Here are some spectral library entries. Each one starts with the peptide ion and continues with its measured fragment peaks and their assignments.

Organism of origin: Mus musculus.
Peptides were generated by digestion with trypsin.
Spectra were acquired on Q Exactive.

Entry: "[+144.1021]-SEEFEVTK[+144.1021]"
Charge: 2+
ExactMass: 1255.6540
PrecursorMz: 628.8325
mz: [102.06,110.07,120.08,136.08,145.11,158.09,161.10,163.12,175.12,201.12,204.15,213.09,213.16,217.08,228.05,228.18,232.14,249.12,259.15,277.12,286.15,291.21,326.24,333.19,346.12,348.24,361.18,374.25,388.15,392.26,402.25,406.16,462.23,473.32,474.24,490.23,491.33,493.19,574.33,602.36,609.29,610.34,619.83,620.38,622.24,637.29,647.32,738.34,748.33,766.34,767.44,821.42,822.42,865.41,878.48,896.49,948.44,1007.52,1024.51,1025.53,1067.54,1094.55,1111.55,1112.56]
relInt: [0.07,0.08,0.07,0.08,0.41,0.08,0.13,0.06,0.34,0.05,0.16,0.06,0.08,0.09,0.04,0.07,0.35,0.04,0.05,0.15,0.05,0.87,0.04,0.18,0.14,0.06,0.24,0.08,0.06,1.00,0.05,0.06,0.17,0.04,0.05,0.66,0.49,0.05,0.18,0.10,0.15,0.13,0.11,0.31,0.05,0.34,0.04,0.07,0.05,0.63,0.38,0.06,0.17,0.17,0.07,0.17,0.04,0.05,0.07,0.19,0.07,0.13,0.24,0.95]
ion: ["Imm-E",null,"Imm-F",null,"cleaved tag",null,null,null,null,"VT internal","a1",null,null,null,null,null,"b1","EF-28 internal",null,"EF internal",null,"y1",null,"a2",null,null,"b2","y2-18","EEF-18 internal","y2",null,"EEF internal","a3","y3-18",null,"b3","y3",null,null,"y4-18",null,null,"precursor-18^2","y4",null,"b4",null,"a5","b5-18","b5","y5",null,null,"b6","y6-18","y6","b7-18","y7-18",null,"y7",null,null,null,null]
ID confidence: very strong, 99%

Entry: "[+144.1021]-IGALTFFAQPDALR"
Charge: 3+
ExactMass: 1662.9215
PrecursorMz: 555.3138
mz: [101.07,110.07,120.08,136.08,145.11,175.12,183.15,191.12,200.10,211.14,213.09,219.11,258.19,267.15,284.12,286.16,291.21,315.21,341.19,357.69,358.26,359.24,374.71,375.21,386.25,388.27,393.21,395.25,430.24,431.25,431.75,438.28,442.31,471.34,474.27,487.79,488.29,499.34,525.36,527.29,571.32,577.31,580.37,582.37,600.38,638.44,639.44,640.38,681.37,682.35,699.38,701.45,719.46,729.44,747.45,748.47,753.39,770.41,795.53,862.49,866.52,894.52,917.48,975.58]
relInt: [0.05,0.11,1.00,0.06,0.08,0.21,0.04,0.04,0.04,0.04,0.05,0.04,0.06,0.04,0.10,0.09,0.18,0.07,0.07,0.08,0.07,0.39,0.05,0.06,0.28,0.19,0.04,0.04,0.04,0.06,0.07,0.11,0.04,0.07,0.13,0.06,0.08,0.27,0.05,0.03,0.80,0.05,0.04,0.61,0.27,0.05,0.05,0.04,0.04,0.13,0.15,0.04,0.08,0.25,0.30,0.04,0.05,0.26,0.04,0.04,0.04,0.09,0.09,0.04]
ion: ["Imm-Q",null,"Imm-F",null,"cleaved tag","y1",null,"FA-28 internal","AQ internal",null,"PD internal","FA internal","b1",null,"PDA internal","y5^2",null,"b2","y6-18^2",null,"a3","y3",null,null,"b3",null,null,null,null,null,null,null,null,"a4","y4",null,null,"b4",null,null,"y5",null,null,"b5-18","b5",null,null,null,"y6-18","y6-17","y6",null,"a6","b6-18","b6",null,"y7-17","y7",null,null,"a7","b7","y8",null]
ID confidence: very strong, 99%

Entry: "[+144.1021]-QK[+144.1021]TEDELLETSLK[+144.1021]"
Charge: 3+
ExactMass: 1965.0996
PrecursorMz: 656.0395
mz: [110.07,136.08,145.11,159.09,175.12,185.09,199.18,215.14,228.18,243.13,258.19,273.17,285.07,291.21,292.18,301.20,362.25,374.23,388.23,388.27,396.74,404.30,405.26,413.13,436.74,437.23,445.25,445.74,490.23,491.33,496.27,501.26,510.27,532.32,545.36,552.81,558.37,566.81,579.32,592.38,605.34,618.32,619.29,623.35,625.30,634.30,689.42,703.41,721.42,746.38,747.37,775.46,795.40,834.51,875.42,890.48,908.48,941.49,991.53,1019.53,1104.61,1132.61,1167.65,1168.64]
relInt: [0.08,0.05,0.22,0.04,0.07,0.04,0.03,0.05,0.06,0.06,0.06,0.04,0.04,0.70,0.04,0.04,0.14,0.04,0.11,0.09,0.05,0.26,0.04,0.04,0.04,0.04,0.04,1.00,0.04,0.26,0.17,0.03,0.94,0.06,0.04,0.11,0.21,0.30,0.06,0.34,0.04,0.05,0.07,0.03,0.05,0.06,0.04,0.14,0.23,0.07,0.05,0.04,0.06,0.12,0.04,0.25,0.04,0.05,0.05,0.27,0.04,0.09,0.05,0.05]
ion: [null,null,"cleaved tag",null,null,null,null,"EL-28 internal",null,"EL internal",null,"b1",null,"y1",null,null,null,null,"b4^2",null,null,"y2",null,null,"b5-18^2","b5-17^2",null,"b5^2",null,"y3",null,"b6-18^2","b6^2",null,"b2",null,null,"b7^2",null,"y4",null,"K[+144.1021]TED internal",null,"b8^2",null,null,null,"y5-18","y5",null,null,"b4",null,"y6",null,"b5",null,null,"a6","b6","a7","b7",null,null]
ID confidence: very strong, 99%